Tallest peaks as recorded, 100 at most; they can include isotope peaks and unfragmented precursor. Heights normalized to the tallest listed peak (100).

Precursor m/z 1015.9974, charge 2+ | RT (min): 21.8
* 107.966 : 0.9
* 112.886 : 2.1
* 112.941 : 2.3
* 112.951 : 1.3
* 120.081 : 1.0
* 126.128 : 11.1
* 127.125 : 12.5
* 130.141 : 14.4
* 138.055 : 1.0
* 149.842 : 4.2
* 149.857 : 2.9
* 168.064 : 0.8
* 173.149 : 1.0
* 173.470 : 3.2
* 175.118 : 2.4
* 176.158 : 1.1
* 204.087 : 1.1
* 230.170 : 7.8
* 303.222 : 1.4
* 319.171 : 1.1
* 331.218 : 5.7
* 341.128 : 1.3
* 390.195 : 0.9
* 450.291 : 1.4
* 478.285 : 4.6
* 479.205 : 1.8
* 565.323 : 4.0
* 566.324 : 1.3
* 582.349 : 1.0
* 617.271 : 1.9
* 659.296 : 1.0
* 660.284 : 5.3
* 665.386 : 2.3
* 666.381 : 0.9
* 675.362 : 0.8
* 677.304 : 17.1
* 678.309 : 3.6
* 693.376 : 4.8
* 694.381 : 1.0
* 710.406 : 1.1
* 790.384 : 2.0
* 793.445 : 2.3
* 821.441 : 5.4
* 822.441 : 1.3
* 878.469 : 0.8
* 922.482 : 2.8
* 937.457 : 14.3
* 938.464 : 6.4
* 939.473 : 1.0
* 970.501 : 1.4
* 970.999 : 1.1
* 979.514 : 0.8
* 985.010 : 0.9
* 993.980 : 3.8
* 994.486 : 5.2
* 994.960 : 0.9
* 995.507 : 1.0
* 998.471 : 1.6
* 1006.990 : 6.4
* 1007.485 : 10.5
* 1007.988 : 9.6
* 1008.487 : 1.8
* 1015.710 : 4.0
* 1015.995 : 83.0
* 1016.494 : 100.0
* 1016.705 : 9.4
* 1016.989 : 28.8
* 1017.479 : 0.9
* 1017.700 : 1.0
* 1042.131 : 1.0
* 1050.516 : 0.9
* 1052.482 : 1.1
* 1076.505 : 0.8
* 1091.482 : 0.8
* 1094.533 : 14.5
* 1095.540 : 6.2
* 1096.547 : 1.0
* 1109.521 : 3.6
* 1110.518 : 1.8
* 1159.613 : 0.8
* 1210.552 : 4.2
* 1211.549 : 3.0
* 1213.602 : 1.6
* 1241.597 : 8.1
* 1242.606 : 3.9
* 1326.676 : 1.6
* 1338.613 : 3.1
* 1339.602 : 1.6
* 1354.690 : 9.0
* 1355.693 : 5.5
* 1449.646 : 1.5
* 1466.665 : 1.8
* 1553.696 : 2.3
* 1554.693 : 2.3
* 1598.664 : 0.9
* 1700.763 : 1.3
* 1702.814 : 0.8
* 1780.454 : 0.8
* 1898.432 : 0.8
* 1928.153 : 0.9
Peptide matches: {"[TMT6plex]-TFSQQTGDFIPTC[Carbamidomethyl]SGR": "high"}
Mods: a TMT 6/10/11-plex tag on the N-terminus and carbamidomethylation on C13
Theoretical neutral mass: 2029.9730 Da
Matched intensity: 86%
Backbone bonds with an ion: 13 of 15
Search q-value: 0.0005
Species: Chlamydomonas reinhardtii
Observed mass: 2029.980 Da
Peak assignments:
175.118  y1+
319.171  y3+
479.205  y4+
677.304  y6+
790.384  y7+
937.457  y8+
1052.482  y9+
1210.552  y11+
1338.613  y12+
1466.665  y13+
1553.696  y14+
1700.763  y15+
331.218  b1+
478.285  b2+
565.323  b3+
693.376  b4+
821.441  b5+
922.482  b6+
979.514  b7+
1094.533  b8+
1241.597  b9+
1354.690  b10+
659.296  y6-H2O+
660.284  y6-NH3+
1091.482  y10-H2O+
1449.646  y13-NH3+
675.362  b4-H2O+
1076.505  b8-H2O+
303.222  a1+
450.291  a2+
665.386  a4+
793.445  a5+
1213.602  a9+
1006.990  prec-H2O++
1007.485  prec-NH3++
1015.995  prec++
120.081  imm(F)
230.170  cleaved tag
126.128  reporter ion
127.125  reporter ion
130.141  reporter ion
566.324  b3+ isotope
678.309  y6+ isotope
694.381  b4+ isotope
822.441  b5+ isotope
938.464  y8+ isotope
939.473  y8+ 2nd isotope
1007.988  prec-NH3++ isotope
1008.487  prec-NH3++ 2nd isotope
1016.494  prec++ isotope
1016.989  prec++ 2nd isotope
1095.540  b8+ isotope
1096.547  b8+ 2nd isotope
1211.549  y11+ isotope
1242.606  b9+ isotope
1355.693  b10+ isotope
1554.693  y14+ isotope

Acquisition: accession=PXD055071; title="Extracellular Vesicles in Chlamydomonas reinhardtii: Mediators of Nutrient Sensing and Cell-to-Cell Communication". Species: Chlamydomonas reinhardtii. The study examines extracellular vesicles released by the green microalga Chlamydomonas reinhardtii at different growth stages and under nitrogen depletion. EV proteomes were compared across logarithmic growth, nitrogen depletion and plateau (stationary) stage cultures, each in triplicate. Sample details: material: extracellular vesicles from culture medium. Protease: trypsin. Measured on Orbitrap Fusion (HCD).